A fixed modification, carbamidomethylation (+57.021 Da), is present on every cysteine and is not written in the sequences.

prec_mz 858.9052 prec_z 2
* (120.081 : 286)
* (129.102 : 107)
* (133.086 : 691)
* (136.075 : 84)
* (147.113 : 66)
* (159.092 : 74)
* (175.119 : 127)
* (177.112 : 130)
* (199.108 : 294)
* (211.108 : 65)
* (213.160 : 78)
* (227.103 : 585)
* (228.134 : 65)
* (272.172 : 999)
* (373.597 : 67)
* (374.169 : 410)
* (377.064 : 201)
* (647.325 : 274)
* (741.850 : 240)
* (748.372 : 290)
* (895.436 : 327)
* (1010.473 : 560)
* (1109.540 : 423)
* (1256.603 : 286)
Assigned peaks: 120.081 is imm. F, 175.119 is y1, 199.108 is internal-PE-CO, 227.103 is internal-PE, 374.169 is internal-PEF, 647.325 is y5, 741.850 is y12++, 748.372 is y6, 895.436 is y7, 1010.473 is y8, 1109.540 is y9, 1256.603 is y10
Candidates, best first:
#1 FSPEFVDFTAQCLR, 0.99
Mods: only the fixed ones | Molecular formula: C78H113N19O23S | Bonds covered: 8 of 13 | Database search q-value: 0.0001 | Observed mass: 1715.796 Da | Order not shown by the fragments: F1-S2, P3-E4, A10-L13

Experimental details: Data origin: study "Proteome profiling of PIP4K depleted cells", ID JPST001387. Sample species: Homo sapiens. Sample details: strain: U2OS; material: cells. Digestion was done with trypsin. The data come from Q Exactive.